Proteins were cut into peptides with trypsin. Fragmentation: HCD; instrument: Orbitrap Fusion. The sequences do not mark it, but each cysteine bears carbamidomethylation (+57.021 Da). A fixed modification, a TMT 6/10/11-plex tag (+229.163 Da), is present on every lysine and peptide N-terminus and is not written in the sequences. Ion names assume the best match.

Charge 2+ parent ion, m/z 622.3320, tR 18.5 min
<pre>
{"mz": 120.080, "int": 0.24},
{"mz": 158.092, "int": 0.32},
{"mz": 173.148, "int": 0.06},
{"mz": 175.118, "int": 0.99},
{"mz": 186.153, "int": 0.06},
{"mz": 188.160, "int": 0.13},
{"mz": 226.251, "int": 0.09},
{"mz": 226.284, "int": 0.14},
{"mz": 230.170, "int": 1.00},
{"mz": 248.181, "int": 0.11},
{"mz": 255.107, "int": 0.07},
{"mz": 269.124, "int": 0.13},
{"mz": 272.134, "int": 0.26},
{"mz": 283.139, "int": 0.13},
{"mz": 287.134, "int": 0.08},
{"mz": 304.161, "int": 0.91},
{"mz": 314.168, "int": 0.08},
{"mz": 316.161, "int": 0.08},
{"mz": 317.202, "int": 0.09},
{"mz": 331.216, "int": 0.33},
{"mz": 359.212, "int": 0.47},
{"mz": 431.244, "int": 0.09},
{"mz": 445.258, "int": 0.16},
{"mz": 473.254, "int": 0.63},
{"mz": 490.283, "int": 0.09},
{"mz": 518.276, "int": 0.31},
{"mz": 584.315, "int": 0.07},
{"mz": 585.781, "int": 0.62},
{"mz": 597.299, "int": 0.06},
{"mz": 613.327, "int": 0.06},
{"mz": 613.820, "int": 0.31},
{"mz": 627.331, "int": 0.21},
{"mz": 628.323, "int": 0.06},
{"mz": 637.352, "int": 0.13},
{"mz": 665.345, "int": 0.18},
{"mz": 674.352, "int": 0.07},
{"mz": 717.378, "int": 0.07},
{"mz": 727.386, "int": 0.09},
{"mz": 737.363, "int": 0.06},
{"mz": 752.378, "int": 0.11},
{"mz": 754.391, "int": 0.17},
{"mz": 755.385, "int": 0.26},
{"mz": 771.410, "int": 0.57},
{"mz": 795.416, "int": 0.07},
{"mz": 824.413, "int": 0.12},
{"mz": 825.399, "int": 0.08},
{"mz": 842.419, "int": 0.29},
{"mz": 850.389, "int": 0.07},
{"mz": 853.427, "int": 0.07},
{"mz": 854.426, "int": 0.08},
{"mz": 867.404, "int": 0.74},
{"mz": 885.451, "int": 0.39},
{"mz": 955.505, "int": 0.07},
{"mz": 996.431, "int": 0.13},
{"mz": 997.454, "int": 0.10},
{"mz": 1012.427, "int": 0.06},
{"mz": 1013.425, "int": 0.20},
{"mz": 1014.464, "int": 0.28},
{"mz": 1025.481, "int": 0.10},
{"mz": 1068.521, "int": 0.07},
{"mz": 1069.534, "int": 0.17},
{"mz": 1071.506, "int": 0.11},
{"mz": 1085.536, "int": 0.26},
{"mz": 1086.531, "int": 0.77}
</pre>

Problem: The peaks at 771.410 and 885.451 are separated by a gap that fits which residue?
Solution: Observed difference: 114.041. Matching residue: asparagine (N). Residue mass: 114.043.

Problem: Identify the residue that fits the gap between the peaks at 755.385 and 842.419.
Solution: The two peaks differ by 87.034; this matches serine (S), residue mass 87.032.

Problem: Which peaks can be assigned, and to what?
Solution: y1-NH3 = 158.092, y1 = 175.118, cleaved tag = 230.170, internal NPG = 269.124, y2-NH3 = 272.134, internal PGQ = 283.139, a1 = 331.216, b1 = 359.212, a2 = 445.258, b2 = 473.254, internal PGQSLN = 597.299, parent-H2O++ = 613.327, parent-NH3++ = 613.820, b4 = 627.331, y6 = 674.352, b5 = 755.385, y7 = 771.410, b6-H2O = 824.413, b6-NH3 = 825.399, b6 = 842.419, y8 = 885.451, b7 = 955.505

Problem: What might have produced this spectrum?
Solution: ENPGQSLNR (99%)

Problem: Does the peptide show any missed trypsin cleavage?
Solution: No.